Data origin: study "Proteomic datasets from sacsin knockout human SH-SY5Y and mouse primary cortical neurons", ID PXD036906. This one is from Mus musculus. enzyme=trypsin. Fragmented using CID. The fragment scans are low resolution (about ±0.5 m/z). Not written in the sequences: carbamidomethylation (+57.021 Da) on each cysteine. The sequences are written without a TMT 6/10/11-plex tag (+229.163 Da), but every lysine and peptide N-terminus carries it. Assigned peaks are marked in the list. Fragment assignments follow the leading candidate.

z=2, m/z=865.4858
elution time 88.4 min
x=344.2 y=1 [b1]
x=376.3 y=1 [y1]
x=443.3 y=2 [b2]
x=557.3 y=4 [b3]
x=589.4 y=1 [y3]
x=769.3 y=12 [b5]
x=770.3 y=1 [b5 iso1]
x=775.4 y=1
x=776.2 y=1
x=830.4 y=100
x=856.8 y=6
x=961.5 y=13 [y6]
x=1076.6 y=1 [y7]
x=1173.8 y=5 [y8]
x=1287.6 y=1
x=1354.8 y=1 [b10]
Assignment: NVNPN(deam)WSVNVK (almost certain)
Chemical formula: C72[13C]8H126N18[15N]2O22; Calculated mass: 1728.9565 Da; Share of listed intensity explained: 29%; Precursor neutral mass: 1728.957 Da